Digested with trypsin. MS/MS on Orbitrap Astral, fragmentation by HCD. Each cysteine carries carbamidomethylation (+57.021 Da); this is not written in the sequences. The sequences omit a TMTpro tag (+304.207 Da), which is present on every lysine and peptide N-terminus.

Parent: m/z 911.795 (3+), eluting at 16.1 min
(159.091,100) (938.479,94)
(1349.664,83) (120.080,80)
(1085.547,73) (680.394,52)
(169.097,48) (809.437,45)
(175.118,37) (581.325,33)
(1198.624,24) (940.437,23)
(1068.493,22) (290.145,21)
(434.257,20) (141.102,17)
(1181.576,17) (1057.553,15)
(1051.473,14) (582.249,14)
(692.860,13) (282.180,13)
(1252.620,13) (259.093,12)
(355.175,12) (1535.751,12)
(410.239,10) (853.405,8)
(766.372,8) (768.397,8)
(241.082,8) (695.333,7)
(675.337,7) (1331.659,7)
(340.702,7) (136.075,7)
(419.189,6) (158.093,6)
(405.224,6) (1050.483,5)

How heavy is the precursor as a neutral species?
2732.363 Da, from (m/z − 1.00728) × 3.

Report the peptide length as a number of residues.
20 residues.

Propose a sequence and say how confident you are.
EFVEEFIWPAIQSSALYEDR
Confidence: 99%
Runners-up: -

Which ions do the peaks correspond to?
W immonium (159.091); b5 (938.479); y12 (1349.664); F immonium (120.080); b6 (1085.547); b3 (680.394); int(PA) (169.097); b4 (809.437); y1 (175.118); b2 (581.325); b7 (1198.624); y8 (940.437); y9 (1068.493); y2 (290.145); b1 (434.257); int(PA-CO) (141.102); y10 (1181.576); a6 (1057.553); y9-NH3 (1051.473); y4 (582.249); int(PAI) (282.180); y11 (1252.620); int(EE) (259.093); int(WPA) (355.175); y13 (1535.751); int(PAIQ) (410.239); y7 (853.405); y6 (766.372); int(EE-H2O) (241.082); y5 (695.333); y12^2 (675.337); y12-H2O (1331.659); Y immonium (136.075); y3 (419.189); y1-NH3 (158.093); y9-H2O (1050.483)

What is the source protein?
Argininosuccinate synthase (ASS1, P00966), residues 67 to 86.

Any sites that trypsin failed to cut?
Zero missed sites.

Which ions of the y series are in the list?
y1, y2, y3, y4, y5, y6, y7, y8, y9, y10, y11, y12 and y13.

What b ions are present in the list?
b1, b2, b3, b4, b5, b6 and b7.